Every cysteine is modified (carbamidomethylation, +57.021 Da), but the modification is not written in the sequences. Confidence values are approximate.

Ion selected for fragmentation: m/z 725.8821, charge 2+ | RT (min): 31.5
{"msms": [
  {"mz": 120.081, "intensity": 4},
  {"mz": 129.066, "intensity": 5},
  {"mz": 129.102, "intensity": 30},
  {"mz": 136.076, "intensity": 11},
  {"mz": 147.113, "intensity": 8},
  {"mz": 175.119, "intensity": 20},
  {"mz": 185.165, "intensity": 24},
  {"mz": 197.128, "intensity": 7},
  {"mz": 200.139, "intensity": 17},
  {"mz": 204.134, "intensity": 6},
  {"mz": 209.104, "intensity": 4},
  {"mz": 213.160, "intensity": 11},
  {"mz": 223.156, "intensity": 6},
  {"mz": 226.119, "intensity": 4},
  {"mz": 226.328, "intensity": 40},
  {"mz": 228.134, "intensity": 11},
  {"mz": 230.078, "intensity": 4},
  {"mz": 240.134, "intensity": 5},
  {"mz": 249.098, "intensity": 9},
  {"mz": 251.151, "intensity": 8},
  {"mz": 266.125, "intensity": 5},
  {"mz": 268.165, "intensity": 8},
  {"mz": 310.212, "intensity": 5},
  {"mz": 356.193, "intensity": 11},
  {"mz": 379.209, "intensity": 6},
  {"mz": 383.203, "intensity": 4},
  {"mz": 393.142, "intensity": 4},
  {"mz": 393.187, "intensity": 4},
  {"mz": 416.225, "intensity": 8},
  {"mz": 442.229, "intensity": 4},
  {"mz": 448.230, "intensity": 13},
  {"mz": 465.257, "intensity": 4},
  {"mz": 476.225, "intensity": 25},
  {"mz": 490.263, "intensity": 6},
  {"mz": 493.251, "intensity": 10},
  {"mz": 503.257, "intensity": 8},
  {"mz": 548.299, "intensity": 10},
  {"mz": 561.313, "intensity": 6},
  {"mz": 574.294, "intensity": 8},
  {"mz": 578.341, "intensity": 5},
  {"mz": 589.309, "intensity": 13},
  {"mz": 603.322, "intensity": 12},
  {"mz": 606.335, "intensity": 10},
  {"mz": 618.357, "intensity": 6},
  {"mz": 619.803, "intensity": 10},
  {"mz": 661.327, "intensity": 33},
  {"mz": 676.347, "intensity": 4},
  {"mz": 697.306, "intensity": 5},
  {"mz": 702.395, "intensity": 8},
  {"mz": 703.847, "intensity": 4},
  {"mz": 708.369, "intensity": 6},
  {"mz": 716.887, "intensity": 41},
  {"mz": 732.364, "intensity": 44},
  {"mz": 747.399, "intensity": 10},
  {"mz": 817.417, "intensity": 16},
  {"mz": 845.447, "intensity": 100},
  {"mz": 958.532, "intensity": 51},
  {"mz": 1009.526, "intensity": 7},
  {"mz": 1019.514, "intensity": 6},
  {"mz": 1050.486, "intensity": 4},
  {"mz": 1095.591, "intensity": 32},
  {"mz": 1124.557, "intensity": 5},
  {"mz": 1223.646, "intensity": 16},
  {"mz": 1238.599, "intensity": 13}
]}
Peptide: VINDYVEKGTQGK
Posterior probability: 99%
Mods: none
Monoisotopic mass: 1449.7464 Da
Error: +2.3 ppm
Stretches of unproven order: Y5-V6, G9-Q11
Fragment annotation:
* 129.102 = y1-H2O+
* 136.076 = immonium Y
* 147.113 = y1+
* 185.165 = a2+
* 204.134 = y2+
* 213.160 = b2+
* 442.229 = b4+
* 490.263 = y5+
* 618.357 = y6+
* 619.803 = y11++
* 676.347 = y12++
* 747.399 = y7+
* 1009.526 = y9+
* 1124.557 = y10+
* 1238.599 = y11+

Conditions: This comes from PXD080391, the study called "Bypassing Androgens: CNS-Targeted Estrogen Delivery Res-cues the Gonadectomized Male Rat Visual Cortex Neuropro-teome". Source species: Rattus norvegicus. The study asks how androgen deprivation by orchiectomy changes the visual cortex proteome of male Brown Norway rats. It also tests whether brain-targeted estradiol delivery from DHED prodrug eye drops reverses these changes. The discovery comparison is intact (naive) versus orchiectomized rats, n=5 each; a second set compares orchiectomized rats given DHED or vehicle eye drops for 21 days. Experimental condition: strain: Brown Norway; material: visual cortex; treatment: orchiectomy. The protease here was trypsin. Mass spectrometer used: Orbitrap Exploris 480.